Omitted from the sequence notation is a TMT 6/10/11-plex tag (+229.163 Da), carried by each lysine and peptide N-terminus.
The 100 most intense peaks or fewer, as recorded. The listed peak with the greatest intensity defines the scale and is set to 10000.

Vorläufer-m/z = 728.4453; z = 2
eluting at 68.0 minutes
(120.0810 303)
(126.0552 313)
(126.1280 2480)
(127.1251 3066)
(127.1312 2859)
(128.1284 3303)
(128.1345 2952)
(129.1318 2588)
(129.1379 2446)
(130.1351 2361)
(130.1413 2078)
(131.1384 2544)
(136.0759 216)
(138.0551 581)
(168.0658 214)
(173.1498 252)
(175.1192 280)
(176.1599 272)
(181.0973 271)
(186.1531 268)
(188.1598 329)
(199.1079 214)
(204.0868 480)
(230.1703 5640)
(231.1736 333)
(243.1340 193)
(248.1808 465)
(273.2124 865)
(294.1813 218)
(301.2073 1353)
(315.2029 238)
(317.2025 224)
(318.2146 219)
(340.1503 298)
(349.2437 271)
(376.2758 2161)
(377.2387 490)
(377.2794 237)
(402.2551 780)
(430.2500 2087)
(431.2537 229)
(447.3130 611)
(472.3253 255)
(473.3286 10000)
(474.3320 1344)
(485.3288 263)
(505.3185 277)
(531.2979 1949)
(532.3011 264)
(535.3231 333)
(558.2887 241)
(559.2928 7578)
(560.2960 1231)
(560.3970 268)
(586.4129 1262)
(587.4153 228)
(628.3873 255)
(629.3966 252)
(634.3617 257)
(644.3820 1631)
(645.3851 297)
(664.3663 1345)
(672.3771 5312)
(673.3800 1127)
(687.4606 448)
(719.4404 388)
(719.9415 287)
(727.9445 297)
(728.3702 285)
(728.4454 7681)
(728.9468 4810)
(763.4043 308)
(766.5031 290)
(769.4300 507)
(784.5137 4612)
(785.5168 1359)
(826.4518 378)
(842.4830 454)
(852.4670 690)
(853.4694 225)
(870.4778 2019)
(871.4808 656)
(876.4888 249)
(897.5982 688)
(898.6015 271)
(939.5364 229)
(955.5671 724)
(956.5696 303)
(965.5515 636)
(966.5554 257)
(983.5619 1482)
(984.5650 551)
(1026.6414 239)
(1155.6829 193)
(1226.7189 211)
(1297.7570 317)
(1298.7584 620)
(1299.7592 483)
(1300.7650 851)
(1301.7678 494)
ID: AEELPTLPK
Certainty: 99%
Competing matches: none in contention
PTMs: only the fixed ones; Chemical formula: C61[13C]8H116N12[15N]2O19; Theoretical neutral mass: 1454.8750 Da; Precursor error: +0.7 ppm; Matched intensity: 87%; Cleavages seen: 8 of 8; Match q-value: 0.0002; Protein's organism: Drosophila melanogaster; Stretches of unproven order: none
Labelled peaks: 376.2758 -> y1 +K, 473.3286 -> y2 +P, 586.4129 -> y3 +L, 687.4606 -> y4 +T, 784.5137 -> y5 +P, 897.5982 -> y6 +L, 1026.6414 -> y7 +E, 1155.6829 -> y8 +E, 301.2073 -> b1 +A, 430.2500 -> b2 +E, 559.2928 -> b3 +E, 672.3771 -> b4 +L, 769.4300 -> b5 +P, 870.4778 -> b6 +T, 983.5619 -> b7 +L, 766.5031 -> y5-H2O, 852.4670 -> b6-H2O, 965.5515 -> b7-H2O, 273.2124 -> a1, 402.2551 -> a2, 531.2979 -> a3, 644.3820 -> a4, 842.4830 -> a6, 955.5671 -> a7, 719.4404 -> parent-H2O 2+, 728.4454 -> parent 2+, 181.0973 -> int(PT-H2O), 199.1079 -> int(PT), 243.1340 -> int(EL), 230.1703 -> tag ion, 126.1280 -> tag reporter, 127.1251 -> tag reporter, 127.1312 -> tag reporter, 128.1284 -> tag reporter, 128.1345 -> tag reporter, 129.1318 -> tag reporter, 129.1379 -> tag reporter, 130.1351 -> tag reporter, 130.1413 -> tag reporter, 131.1384 -> tag reporter, 231.1736 -> tag ion isotope, 377.2794 -> y1 isotope, 431.2537 -> b2 isotope, 474.3320 -> y2 isotope, 532.3011 -> a3 isotope, 560.2960 -> b3 isotope, 587.4153 -> y3 isotope, 645.3851 -> a4 isotope, 673.3800 -> b4 isotope, 719.9415 -> parent-H2O 2+ isotope, 728.9468 -> parent 2+ isotope, 785.5168 -> y5 isotope, 853.4694 -> b6-H2O isotope, 871.4808 -> b6 isotope, 898.6015 -> y6 isotope, 956.5696 -> a7 isotope, 966.5554 -> b7-H2O isotope, 984.5650 -> b7 isotope

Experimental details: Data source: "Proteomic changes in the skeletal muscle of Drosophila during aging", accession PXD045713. Sample: Drosophila melanogaster. The sample: run type: fraction series; strain: w1118; material: thorax (skeletal muscle), male; mixed conditions: age 1 week and 8 weeks; fraction: 15. Enzyme used for proteolysis: trypsin. Instrument used: Orbitrap Fusion. Fragmentation used: HCD.